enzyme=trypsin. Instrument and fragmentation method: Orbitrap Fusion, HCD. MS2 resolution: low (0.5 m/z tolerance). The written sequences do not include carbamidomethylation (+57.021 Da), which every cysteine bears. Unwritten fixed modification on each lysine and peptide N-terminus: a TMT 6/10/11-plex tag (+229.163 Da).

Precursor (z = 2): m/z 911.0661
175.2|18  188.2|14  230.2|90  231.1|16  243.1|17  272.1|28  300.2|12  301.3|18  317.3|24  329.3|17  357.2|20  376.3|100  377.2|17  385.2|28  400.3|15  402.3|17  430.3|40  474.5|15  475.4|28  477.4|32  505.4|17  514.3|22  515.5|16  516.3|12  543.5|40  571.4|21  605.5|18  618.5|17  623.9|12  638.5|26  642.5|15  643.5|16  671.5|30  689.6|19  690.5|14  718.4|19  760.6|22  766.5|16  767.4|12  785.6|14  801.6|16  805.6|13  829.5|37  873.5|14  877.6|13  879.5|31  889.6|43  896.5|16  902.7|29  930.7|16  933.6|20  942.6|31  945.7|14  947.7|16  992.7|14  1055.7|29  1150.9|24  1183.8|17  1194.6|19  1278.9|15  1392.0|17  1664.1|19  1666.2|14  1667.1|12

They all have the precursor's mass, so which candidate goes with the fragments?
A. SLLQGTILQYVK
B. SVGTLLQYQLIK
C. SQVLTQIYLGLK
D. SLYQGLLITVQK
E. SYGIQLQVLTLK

Which one? A, SLLQGTILQYVK. b and y ions matched to peaks: 17 for A, 3 for B, 2 for C, 5 for D and 5 for E.

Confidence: 0.99
Peak annotations: y1 at 376.3, y2 at 475.4, y3 at 638.5, y4 at 766.5, y5 at 879.5, y6 at 992.7, y8 at 1150.9, y9 at 1278.9, y10 at 1392.0, b1 at 317.3, b2 at 430.3, b3 at 543.5, b4 at 671.5, b6 at 829.5, b7 at 942.6, b8 at 1055.7, b9 at 1183.8, a2 at 402.3, a4 at 643.5, a6 at 801.6, y1 isotope at 377.2